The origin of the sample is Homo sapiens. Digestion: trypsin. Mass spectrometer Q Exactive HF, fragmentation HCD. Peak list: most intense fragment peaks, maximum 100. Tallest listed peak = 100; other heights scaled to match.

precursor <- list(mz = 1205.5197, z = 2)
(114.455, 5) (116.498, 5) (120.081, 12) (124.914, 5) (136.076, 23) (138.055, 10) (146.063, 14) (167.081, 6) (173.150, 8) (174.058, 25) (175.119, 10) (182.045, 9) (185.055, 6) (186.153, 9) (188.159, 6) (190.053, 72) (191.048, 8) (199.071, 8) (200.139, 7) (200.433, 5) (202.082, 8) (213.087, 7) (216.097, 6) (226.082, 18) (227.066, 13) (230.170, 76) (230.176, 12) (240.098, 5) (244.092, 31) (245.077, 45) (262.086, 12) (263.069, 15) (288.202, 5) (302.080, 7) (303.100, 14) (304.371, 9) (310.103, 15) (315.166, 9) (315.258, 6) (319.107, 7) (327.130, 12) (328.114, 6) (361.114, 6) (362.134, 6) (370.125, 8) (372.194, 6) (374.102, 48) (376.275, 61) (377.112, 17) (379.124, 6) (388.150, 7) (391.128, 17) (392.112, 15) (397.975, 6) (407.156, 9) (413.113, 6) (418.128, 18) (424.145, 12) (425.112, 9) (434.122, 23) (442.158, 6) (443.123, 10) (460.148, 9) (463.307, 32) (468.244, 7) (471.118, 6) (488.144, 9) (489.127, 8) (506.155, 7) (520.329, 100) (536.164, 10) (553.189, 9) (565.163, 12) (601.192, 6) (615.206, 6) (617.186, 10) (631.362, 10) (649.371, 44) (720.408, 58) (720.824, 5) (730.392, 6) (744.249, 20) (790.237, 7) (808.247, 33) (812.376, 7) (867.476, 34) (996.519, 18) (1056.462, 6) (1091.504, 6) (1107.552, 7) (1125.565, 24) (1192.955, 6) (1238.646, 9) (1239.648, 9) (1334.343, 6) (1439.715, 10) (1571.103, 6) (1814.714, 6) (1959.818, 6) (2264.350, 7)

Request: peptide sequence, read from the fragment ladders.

Precursor: m/z 1205.5197; charge: 2+; neutral mass: 2409.025 Da.

The y ions, taken from the C-terminus, build up from water plus a proton (19.018):
y1 376.275: +357.257 = K(+229.16)
y2 463.307: +87.032 = S
y3 520.329: +57.022 = G
y4 649.371: +129.042 = E
y5 720.408: +71.037 = A
y6 867.476: +147.068 = F
y7 996.519: +129.043 = E
y8 1125.565: +129.046 = E
y9 1238.646: +113.081 = L/I
y11 1439.715: +201.069 = a gap that could be N + S
From the final y ion to the whole peptide (MH+): 970.32 = a gap that this step does not resolve

b ladder, starting at 1.007 for a proton, read from the N-terminus:
b1 174.058: +173.051 = M with the terminal +42.01
b2 303.100: +129.042 = E
b3 418.128: +115.028 = D
b4 565.163: +147.035 = M(+15.99)
b6 808.247: +243.084 = a gap that could be D + Q, or E + N, or G + W

From b 808.247, y 1439.715 and the neutral mass: 163.08 = Y

From these steps alone: (ac)-MEDM(ox)<gap 243.084>Y<gap 201.069>LEEFAEGSK(tmt). Any L could be I.

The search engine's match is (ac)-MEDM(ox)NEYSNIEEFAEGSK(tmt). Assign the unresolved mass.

- NE: calculated 243.086, observed 243.084
- SN: calculated 201.075, observed 201.069
Peptide mass: 2409.019 Da (calculated).

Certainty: 0.95
Identified fragments:
* 120.081 = F immonium
* 136.076 = Y immonium
* 146.063 = a1+
* 174.058 = b1+
* 230.170 = whole tag
* 303.100 = b2+
* 315.166 = int SNI
* 374.102 = int EDM(ox)-H2O
* 376.275 = y1+
* 377.112 = int DM(ox)N
* 391.128 = int M(ox)NE
* 392.112 = int EDM(ox)
* 407.156 = int NEY
* 418.128 = b3+
* 463.307 = y2+
* 506.155 = int EDM(ox)N
* 520.329 = y3+
* 565.163 = b4+
* 615.206 = b5-CH4SO+
* 631.362 = y4-H2O+
* 649.371 = y4+
* 720.408 = y5+
* 744.249 = b6-CH4SO+
* 790.237 = b6-H2O+
* 808.247 = b6+
* 867.476 = y6+
* 996.519 = y7+
* 1107.552 = y8-H2O+
* 1125.565 = y8+
* 1238.646 = y9+
* 1239.648 = y9+ 13C
* 1439.715 = y11+